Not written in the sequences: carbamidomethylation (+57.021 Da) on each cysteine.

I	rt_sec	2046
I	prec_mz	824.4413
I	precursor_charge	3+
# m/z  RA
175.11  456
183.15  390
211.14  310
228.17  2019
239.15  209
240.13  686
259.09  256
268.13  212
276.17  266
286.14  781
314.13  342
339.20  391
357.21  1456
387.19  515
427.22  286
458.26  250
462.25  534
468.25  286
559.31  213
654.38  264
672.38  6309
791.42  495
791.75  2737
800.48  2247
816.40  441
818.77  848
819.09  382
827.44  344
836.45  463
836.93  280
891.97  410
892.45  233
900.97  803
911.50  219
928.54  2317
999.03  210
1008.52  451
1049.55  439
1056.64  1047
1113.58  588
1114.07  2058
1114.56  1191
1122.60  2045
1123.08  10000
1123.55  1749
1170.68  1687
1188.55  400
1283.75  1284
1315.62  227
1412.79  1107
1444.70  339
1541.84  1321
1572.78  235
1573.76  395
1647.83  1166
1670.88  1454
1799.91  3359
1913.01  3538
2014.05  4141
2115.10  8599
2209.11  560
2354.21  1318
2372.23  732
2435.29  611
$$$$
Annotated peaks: 276.17 is y2 +TR; 462.25 is y3 +W; 800.48 is y6 +KPI; 928.54 is y7 +Q; 1170.68 is y9 +NK; 1283.75 is y10 +L; 1412.79 is y11 +E; 1541.84 is y12 +E; 1670.88 is y13 +E; 1913.01 is y15 +IE; 2014.05 is y16 +T; 2115.10 is y17 +T; 2372.23 is y19 +KE; 791.42 is y19+++; 228.17 is b2 +VK; 357.21 is b3 +E; 458.26 is b4 +T; 559.31 is b5 +T; 672.38 is b6 +I; 1188.55 is b10; 911.50 is y7-NH3; 827.44 is y13-NH3++; 999.03 is y16-NH3++; 1049.55 is y17-NH3++; 1113.58 is y18-H2O++; 1114.07 is y18-NH3++; 2354.21 is y19-H2O; 211.14 is b2-NH3; 339.20 is b3-H2O; 654.38 is b6-H2O; 891.97 is b15-NH3++; 818.77 is prec-NH3+++; 259.09 is internal EE
Candidate: VKETTIEEEELNKQKPIWTR (almost certain, 99%)
Modifications: none
Elemental formula: C109H179N29O36
Monoisotopic mass: 2470.3068 Da
Intensity explained: 59%
Cleavages seen: 15 of 19
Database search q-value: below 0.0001
Residues whose order the peaks leave open: N12-K13, K15-I17, T19-R20

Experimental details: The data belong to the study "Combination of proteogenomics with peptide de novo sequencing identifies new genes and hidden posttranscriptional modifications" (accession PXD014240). The biological source of the sample is Sordaria macrospora. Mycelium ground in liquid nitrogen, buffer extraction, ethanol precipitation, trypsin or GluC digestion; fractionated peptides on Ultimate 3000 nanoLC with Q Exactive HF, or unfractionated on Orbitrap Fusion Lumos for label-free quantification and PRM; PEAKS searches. Sample details: strain: R19027 (wild type); genotype: wild type; genome: PRJNA391581; material: mycelium; time: 7 days; medium: BMM liquid medium; method: trypsin digestion, pH 8. Proteins were cut into peptides with trypsin.